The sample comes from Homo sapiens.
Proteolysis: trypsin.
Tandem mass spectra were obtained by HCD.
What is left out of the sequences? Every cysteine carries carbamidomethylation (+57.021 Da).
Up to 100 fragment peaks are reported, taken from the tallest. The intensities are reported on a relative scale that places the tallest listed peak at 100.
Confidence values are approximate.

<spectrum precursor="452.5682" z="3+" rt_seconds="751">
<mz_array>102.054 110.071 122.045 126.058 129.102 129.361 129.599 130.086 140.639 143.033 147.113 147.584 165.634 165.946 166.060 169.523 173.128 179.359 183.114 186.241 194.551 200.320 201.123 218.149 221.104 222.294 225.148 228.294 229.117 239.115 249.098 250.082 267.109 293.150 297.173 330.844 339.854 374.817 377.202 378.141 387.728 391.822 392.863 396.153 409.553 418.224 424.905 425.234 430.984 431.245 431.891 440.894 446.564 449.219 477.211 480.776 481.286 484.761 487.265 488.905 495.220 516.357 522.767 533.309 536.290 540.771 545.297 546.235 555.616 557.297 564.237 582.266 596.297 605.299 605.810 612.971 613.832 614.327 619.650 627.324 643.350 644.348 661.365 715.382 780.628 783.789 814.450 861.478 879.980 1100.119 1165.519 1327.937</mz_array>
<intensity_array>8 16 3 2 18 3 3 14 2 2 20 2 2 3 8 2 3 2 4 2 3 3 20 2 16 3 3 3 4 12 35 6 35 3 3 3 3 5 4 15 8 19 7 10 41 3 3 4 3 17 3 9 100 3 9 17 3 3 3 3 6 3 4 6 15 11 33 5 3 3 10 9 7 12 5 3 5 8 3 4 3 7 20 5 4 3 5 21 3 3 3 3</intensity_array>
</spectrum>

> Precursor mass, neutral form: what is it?
It is 1354.683 Da, since (m/z − 1.00728) × 3 gives that value.

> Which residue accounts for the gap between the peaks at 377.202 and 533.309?
The observed gap, 156.107, agrees with the residue mass of arginine (R), 156.101.

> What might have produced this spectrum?
EHEVSIQRTEK, 99%

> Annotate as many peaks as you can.
y1 at 147.113 | y3 at 377.202 | y4 at 533.309 | y5 at 661.365 | y6^2 at 387.728 | y7 at 861.478 | y7^2 at 431.245 | y8^2 at 480.776 | y9^2 at 545.297 | y10^2 at 613.832 | y10^3 at 409.553 | b2 at 267.109 | b3 at 396.153 | b4 at 495.220 | b9^2 at 540.771 | b10^2 at 605.299 | y1-H2O at 129.102 | y1-NH3 at 130.086 | y5-H2O at 643.350 | y5-NH3 at 644.348 | y9-H2O^2 at 536.290 | b2-H2O at 249.098 | b3-H2O at 378.141 | b4-H2O at 477.211 | b5-H2O at 564.237 | b10-H2O^2 at 596.297 | a1 at 102.054 | a2 at 239.115 | parent-H2O^3 at 446.564 | int(SI-CO) at 173.128 | int(SI-H2O) at 183.114 | int(SI) at 201.123 | int(EV) at 229.117 | immonium H at 110.071